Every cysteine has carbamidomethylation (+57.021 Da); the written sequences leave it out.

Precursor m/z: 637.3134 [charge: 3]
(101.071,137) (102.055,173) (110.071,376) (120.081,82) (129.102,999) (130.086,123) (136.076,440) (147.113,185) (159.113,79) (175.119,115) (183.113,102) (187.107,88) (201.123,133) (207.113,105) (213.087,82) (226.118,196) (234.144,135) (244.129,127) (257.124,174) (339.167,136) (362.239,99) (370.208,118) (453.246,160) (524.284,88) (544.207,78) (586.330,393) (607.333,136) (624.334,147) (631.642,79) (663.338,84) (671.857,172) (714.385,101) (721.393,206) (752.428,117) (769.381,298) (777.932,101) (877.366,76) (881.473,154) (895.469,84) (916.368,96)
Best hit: [+42.0106]-SDKPDMAEIEKFDKSK [99%]
Modifications: acetylation on the N-terminus; Monoisotopic mass: 1908.9139 Da; Precursor error: +2.3 ppm; Intensity explained: 41%; Species: Homo sapiens; Measured neutral mass: 1908.918 Da; Stretches of unproven order: S1-K3, P4-D5, M6-E8, F12-D13
Assignments:
102.055 → a1
120.081 → F immonium
129.102 → y1-18
130.086 → y1-17
147.113 → y1
234.144 → y2
362.239 → y3
544.207 → internal PDMAE
624.334 → y5
663.338 → y11^2
752.428 → y6
769.381 → y13^2
881.473 → y7
916.368 → b8

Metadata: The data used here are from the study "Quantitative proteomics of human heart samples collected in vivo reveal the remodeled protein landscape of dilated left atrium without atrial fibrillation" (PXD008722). This sample is of Homo sapiens origin. Recorded for this sample: material: right atrium biopsy; clinical group: mitral valve regurgitation; fraction: 9. The proteins underwent trypsin digestion. The spectra come from Q Exactive, and fragmentation was by HCD.